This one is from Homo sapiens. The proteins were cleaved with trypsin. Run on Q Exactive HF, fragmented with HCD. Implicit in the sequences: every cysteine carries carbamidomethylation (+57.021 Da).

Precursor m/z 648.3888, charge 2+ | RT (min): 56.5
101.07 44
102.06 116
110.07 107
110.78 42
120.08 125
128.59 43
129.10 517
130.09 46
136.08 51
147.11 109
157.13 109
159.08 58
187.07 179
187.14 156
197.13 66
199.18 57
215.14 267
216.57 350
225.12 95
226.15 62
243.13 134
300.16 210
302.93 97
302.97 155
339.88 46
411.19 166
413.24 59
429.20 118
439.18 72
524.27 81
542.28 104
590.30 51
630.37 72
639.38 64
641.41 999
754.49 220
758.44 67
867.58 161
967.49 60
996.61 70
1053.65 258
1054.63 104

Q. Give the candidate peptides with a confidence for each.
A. ELGELIPLRQK [99%]

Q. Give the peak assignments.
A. 147.11 = y1+, 641.41 = y5+, 754.49 = y6+, 867.58 = y7+, 996.61 = y8+, 1053.65 = y9+, 243.13 = b2+, 300.16 = b3+, 429.20 = b4+, 542.28 = b5+, 129.10 = y1-H2O+, 130.09 = y1-NH3+, 225.12 = b2-H2O+, 411.19 = b4-H2O+, 524.27 = b5-H2O+, 102.06 = a1+, 215.14 = a2+, 639.38 = precursor-H2O++, 159.08 = int. GE-CO, 187.07 = int. GE, 413.24 = int. LGEL, 101.07 = Imm-Q

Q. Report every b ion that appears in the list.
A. b2, b3, b4 and b5.